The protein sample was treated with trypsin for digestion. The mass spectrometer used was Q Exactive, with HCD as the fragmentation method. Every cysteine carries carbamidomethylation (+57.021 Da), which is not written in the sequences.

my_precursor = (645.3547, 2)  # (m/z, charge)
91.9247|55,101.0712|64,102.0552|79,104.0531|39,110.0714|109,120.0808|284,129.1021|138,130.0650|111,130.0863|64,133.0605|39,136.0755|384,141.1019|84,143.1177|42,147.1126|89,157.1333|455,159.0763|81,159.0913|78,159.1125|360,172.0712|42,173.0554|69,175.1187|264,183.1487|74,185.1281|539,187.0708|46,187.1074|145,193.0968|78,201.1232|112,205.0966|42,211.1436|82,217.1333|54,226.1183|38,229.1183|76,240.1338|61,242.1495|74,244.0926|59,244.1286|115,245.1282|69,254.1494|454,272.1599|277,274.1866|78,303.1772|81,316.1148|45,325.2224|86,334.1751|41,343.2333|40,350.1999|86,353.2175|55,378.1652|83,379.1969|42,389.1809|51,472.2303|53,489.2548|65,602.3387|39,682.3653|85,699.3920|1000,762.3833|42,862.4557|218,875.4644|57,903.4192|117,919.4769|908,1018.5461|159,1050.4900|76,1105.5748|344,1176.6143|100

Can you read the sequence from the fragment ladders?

The precursor appears at m/z 645.3547 with charge 2+; its neutral mass is 1288.695 Da.

With water plus a proton (19.018) as the starting point, the y ladder from the C-terminus reads:
y1 175.1187: +156.1009 = R
y2 303.1772: +128.0585 = Q
y3 489.2548: +186.0776 = W
y4 602.3387: +113.0839 = L/I
y5 699.3920: +97.0533 = P
y6 862.4557: +163.0637 = Y
y7 919.4769: +57.0212 = G
y8 1018.5461: +99.0692 = V
y9 1105.5748: +87.0287 = S
y10 1176.6143: +71.0395 = A
Subtracting the last y ion from MH+: 113.09 = L/I

b ladder, read from the N-terminal end, beginning with a proton (1.007):
b2 185.1281: +184.1208 = a gap, perhaps A + L/I
b3 272.1599: +87.0318 = S

Answer: the peptide is LASVGYPLWQR, with calculated mass 1288.693 Da. The masses do not tell L from I, so that choice is not read from the ladders.

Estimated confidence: 0.99
Explained peaks: y5 699.39, y7 919.48, b2 185.13, a2 157.13, b3-18 254.15, Y immonium 136.08, internal SV-28 159.11, y9 1105.57, b3 272.16, y1 175.12, y6 862.46, y8 1018.55, internal SV 187.11, internal SVG 244.13, y10 1176.61, y5(2+) 350.20, y5-17 682.37, internal PL 211.14, y2 303.18, internal AS 159.08, W immonium 159.09, internal PL-28 183.15, y3 489.25, Q immonium 101.07, b4-18 353.22, y3-17 472.23, y4 602.34, internal SVG-18 226.12